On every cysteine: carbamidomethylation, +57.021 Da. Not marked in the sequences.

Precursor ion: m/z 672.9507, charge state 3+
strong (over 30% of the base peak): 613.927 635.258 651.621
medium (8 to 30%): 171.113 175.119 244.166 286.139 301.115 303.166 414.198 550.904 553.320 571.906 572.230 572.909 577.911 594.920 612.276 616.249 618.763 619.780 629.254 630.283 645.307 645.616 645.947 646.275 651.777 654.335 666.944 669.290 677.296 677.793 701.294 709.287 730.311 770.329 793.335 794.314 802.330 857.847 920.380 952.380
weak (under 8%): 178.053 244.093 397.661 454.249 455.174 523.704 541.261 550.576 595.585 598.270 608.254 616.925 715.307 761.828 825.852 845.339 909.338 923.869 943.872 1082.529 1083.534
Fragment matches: 175.119 -> y1 | 794.314 -> y6 | 397.661 -> y6^2+ | 909.338 -> y7 | 455.174 -> y7^2+ | 523.704 -> y8^2+ | 651.777 -> y10^2+ | 709.287 -> y11^2+ | 802.330 -> y12^2+ | 577.911 -> y13^3+ | 923.869 -> y14^2+ | 616.249 -> y14^3+ | 952.380 -> y15^2+ | 635.258 -> y15^3+ | 171.113 -> b2 | 286.139 -> b3 | 414.198 -> b4 | 715.307 -> b6 | 612.276 -> b10^2+ | 677.793 -> b11^2+ | 730.311 -> y6-CH4SO | 845.339 -> y7-CH4SO | 619.780 -> y10-CH4SO^2+ | 677.296 -> y11-CH4SO^2+ | 770.329 -> y12-CH4SO^2+ | 793.335 -> y12-H2O^2+ | 857.847 -> y13-NH3^2+ | 943.872 -> y15-NH3^2+ | 669.290 -> b11-NH3^2+ | 651.621 -> p-CH4SO^3+ | 666.944 -> p-H2O^3+ | 301.115 -> internal-GDQ
Candidate sequences:
* IGDQWDKQHDMGHM(+15.99)M(+15.99)R (prob. 0.50)
* IGDQWDKQHDM(+15.99)GHM(+15.99)MR (prob. 0.25)
* IGDQWDKQHDM(+15.99)GHMM(+15.99)R (prob. 0.25)
The site of the modification is ambiguous.
Protein match: Fibronectin (FN1, P02751) | Species: Homo sapiens | Measured neutral mass: 2015.830 Da

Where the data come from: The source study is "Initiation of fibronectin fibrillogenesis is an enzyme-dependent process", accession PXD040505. The sample was sourced from Homo sapiens. Protein cleavage by trypsin. The experiment used HCD for fragmentation.